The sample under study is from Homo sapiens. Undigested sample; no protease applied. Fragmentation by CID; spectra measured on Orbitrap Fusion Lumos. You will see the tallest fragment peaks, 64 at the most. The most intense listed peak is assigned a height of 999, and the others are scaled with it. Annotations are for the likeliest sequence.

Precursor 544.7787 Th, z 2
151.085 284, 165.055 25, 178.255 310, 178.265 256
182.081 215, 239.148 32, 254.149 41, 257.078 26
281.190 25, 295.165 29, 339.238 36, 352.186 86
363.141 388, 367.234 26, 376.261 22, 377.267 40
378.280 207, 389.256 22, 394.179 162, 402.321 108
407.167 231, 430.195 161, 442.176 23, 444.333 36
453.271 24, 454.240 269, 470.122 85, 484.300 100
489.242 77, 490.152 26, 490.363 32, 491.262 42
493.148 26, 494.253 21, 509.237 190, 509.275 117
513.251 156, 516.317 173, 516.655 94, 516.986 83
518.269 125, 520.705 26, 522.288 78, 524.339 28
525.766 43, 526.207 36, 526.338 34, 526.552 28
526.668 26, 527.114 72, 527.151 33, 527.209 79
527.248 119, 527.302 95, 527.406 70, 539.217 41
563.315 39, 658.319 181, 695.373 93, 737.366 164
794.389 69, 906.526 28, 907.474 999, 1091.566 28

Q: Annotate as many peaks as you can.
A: 907.474 = b8 | 182.081 = y1 | 737.366 = b6 | 394.179 = b3 | 695.373 = y6 | 352.186 = y3 | 794.389 = b7 | 254.149 = int PVG | 295.165 = y2 | 367.234 = int PVGL | 442.176 = int FM[Oxidation]F

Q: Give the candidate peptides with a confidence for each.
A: VFM[Oxidation]FPVGLY
Probability: 0.99